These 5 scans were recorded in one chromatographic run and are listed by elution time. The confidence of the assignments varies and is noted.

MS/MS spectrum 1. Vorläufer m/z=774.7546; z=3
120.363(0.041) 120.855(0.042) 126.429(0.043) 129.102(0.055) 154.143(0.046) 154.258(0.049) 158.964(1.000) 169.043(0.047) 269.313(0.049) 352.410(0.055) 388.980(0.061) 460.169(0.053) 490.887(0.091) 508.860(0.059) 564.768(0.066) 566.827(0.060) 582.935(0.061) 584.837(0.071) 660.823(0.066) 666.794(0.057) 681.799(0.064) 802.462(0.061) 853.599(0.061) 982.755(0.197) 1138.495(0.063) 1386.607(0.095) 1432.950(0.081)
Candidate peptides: unassigned

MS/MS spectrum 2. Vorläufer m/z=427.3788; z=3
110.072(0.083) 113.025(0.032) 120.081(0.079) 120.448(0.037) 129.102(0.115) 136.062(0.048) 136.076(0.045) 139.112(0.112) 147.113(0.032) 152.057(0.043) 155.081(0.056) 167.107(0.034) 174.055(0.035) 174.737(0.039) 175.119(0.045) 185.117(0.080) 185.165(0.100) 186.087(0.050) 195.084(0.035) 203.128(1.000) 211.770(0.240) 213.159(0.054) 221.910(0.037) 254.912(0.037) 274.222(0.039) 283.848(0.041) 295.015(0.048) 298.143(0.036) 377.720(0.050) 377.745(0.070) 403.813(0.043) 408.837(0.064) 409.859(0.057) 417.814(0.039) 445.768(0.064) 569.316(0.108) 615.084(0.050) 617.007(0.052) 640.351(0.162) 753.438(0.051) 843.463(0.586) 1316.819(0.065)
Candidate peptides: unknown

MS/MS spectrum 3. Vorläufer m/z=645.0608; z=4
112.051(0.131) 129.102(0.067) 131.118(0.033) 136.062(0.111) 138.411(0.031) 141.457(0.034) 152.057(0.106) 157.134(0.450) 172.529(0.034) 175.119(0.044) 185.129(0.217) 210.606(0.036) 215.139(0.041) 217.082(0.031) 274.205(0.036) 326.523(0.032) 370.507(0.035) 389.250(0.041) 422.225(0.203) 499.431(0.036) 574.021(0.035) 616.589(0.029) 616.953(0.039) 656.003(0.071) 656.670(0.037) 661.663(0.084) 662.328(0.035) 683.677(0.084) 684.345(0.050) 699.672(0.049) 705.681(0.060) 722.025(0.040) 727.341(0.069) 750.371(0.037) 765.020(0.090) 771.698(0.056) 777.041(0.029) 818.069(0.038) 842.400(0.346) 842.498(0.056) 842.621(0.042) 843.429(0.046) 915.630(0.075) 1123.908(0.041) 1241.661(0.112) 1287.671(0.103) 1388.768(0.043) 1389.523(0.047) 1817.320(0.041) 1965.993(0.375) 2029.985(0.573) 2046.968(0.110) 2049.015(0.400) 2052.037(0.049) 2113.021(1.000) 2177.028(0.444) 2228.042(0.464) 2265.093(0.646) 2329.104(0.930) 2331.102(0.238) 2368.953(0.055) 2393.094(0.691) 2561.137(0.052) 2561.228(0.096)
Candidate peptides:
1. ALTDM[+15.9949]PQM[+15.9949]RMELERPGGNEITR [0.25]
2. ALTDM[+15.9949]PQMRM[+15.9949]ELERPGGNEITR [0.20]
3. ALTDMPQM[+15.9949]RM[+15.9949]ELERPGGNEITR [0.15]
The peaks do not settle the modification site.
Fragment assignments for the first candidate:
* 175.119 = y1
* 389.250 = y3
* 843.429 = y8
* 422.225 = y8 2+
* 1241.661 = y11
* 2029.985 = y17
* 2177.028 = y18
* 2393.094 = y20
* 185.129 = b2
* 1965.993 = y17-CH4SO
* 2113.021 = y18-CH4SO
* 2228.042 = y19-CH4SO
* 2329.104 = y20-CH4SO
* 157.134 = a2

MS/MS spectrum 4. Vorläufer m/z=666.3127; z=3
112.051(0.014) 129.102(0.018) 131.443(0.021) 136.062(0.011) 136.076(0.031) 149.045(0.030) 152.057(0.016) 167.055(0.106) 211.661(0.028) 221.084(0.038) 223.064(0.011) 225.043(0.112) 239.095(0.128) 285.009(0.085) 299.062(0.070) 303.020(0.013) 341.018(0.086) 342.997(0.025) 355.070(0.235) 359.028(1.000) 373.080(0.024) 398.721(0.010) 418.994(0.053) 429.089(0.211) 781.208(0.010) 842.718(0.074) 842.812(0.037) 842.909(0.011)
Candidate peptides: unknown

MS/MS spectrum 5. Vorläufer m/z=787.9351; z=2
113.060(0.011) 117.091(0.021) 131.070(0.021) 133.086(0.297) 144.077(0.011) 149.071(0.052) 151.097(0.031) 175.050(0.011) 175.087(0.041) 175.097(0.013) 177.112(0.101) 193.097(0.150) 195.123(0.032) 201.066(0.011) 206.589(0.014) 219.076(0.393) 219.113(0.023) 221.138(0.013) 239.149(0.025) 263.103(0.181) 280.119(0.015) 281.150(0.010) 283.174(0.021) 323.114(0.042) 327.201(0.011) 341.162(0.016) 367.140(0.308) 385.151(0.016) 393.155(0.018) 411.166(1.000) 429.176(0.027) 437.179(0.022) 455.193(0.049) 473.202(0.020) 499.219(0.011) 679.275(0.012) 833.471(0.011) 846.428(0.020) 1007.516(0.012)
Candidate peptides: no peptide assigned

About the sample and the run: Sample from Homo sapiens. Sample conditions: material: wound fluid; method: Q Exactive HF-X, label free, data-dependent acquisition. Proteolytic enzyme: trypsin.